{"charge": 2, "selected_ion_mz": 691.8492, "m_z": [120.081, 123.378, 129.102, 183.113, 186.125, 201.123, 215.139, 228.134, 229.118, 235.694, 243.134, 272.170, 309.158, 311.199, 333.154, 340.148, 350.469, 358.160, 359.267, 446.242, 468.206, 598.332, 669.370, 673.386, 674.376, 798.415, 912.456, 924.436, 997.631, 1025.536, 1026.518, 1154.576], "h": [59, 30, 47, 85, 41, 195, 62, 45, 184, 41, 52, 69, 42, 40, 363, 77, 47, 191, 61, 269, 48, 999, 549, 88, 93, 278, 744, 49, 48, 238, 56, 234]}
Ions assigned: 272.170: y2 +PR, 598.332: y6, 669.370: y7 +A, 798.415: y8 +E, 912.456: y9 +N, 1025.536: y10 +L, 1154.576: y11 +E, 229.118: b2 +EV, 358.160: b3 +E, 340.148: b3-H2O, 201.123: a2, 215.139: EL-CO internal, 228.134: LN internal, 243.134: EL internal
Leading candidate: EVELNEAPASAPR - very strong
Formula: C58H95N17O22
Calculated monoisotopic mass: 1381.6838 Da
Intensity explained: 72%
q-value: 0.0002
Protein: Uncharacterized protein LOC113491686 isoform X1 (LOC113491686, A0A7E5V8J9)
Residues: 912-924
Organism: Trichoplusia ni
Precursor neutral mass: 1381.684 Da
Order taken from the database: E1-V2, P8-A11, P12-R13

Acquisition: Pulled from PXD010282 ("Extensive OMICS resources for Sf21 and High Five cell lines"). Species in the dataset: Spodoptera frugiperda and Trichoplusia ni. Sample details: strain: High Five; material: cells; extract: tryptic peptides, high pH reversed-phase prefractionated; method: MaxQuant Andromeda peak list, HCD FTMS. The proteins underwent trypsin digestion. The software merged each recognised isotope cluster into one peak at charge 1.